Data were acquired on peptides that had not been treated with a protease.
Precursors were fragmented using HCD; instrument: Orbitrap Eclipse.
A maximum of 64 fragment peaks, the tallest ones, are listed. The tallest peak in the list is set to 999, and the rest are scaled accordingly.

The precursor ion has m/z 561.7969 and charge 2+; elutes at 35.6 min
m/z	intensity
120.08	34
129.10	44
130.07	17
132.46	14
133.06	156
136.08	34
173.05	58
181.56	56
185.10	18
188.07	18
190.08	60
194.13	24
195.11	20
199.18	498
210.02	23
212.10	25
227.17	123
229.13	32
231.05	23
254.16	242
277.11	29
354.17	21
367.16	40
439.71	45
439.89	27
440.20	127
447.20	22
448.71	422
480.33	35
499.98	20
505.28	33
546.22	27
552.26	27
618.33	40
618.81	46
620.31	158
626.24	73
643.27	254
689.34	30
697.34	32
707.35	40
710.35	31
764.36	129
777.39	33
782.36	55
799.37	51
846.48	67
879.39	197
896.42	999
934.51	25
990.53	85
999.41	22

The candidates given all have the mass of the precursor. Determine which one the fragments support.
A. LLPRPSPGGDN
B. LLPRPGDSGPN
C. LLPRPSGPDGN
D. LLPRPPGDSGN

Answer: D

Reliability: near certain, 99%
Peaks accounted for: 133.06 is y1+, 190.08 is y2+, 277.11 is y3+, 546.22 is y6+, 643.27 is y7+, 799.37 is y8+, 896.42 is y9+, 448.71 is y9++, 227.17 is b2+, 480.33 is b4+, 846.48 is b8+, 990.53 is b10+, 173.05 is y2-NH3+, 626.24 is y7-NH3+, 879.39 is y9-NH3+, 439.71 is y9-H2O++, 440.20 is y9-NH3++, 199.18 is a2+, 195.11 is internal PP, 254.16 is internal PR, 367.16 is internal PPGD, 505.28 is internal PRPPG, 620.31 is internal PRPPGD